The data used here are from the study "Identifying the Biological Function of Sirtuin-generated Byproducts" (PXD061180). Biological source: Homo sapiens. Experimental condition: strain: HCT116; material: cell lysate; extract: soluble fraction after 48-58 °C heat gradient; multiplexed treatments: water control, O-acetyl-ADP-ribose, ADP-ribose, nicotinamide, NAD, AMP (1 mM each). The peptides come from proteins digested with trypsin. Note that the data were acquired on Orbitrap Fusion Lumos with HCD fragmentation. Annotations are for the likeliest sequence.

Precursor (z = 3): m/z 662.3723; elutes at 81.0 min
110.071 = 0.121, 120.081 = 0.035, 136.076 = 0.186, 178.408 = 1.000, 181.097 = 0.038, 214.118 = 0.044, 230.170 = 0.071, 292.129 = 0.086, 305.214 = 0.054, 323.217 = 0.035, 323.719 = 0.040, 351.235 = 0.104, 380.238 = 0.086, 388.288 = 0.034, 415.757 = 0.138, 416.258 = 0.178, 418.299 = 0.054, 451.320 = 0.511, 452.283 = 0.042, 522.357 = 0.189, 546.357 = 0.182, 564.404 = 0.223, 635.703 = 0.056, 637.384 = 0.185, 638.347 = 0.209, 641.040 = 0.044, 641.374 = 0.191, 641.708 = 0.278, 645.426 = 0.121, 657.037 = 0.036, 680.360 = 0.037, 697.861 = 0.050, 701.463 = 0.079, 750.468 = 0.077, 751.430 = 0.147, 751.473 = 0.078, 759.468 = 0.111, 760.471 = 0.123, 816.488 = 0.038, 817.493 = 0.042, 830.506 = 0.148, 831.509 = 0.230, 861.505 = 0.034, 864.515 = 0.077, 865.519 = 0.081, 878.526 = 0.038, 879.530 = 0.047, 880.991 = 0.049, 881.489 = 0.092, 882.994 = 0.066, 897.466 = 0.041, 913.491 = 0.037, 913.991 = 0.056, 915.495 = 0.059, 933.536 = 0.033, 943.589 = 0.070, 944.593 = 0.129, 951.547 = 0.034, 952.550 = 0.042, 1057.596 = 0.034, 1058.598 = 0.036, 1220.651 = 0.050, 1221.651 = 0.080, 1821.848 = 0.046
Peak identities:
451.32 → y1
564.40 → y2
638.35 → b3
751.43 → b4
110.07 → imm. H
351.24 → y3++
865.52 → b5 13C
701.46 → y3
864.52 → b5
305.21 → tag ion
1220.65 → b9-CH4SO
641.04 → parent-CH4SO+++
452.28 → b1
816.49 → y4
1058.60 → y7-CH4SO 13C
120.08 → imm. F
951.55 → b6
1057.60 → y7-CH4SO
933.54 → b6-H2O
Proposed peptide: (tmtpro)-FADILSM(ox)ADHLK(tmtpro)
Posterior probability: 0.99
Elemental formula: C77[13C]14H147N17[15N]4O25S | Calculated monoisotopic mass: 1984.0949 Da | Mass error: +0.1 ppm | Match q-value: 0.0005 | Source protein: F-box only protein 30 (FBXO30, Q8TB52) | Precursor neutral mass: 1984.095 Da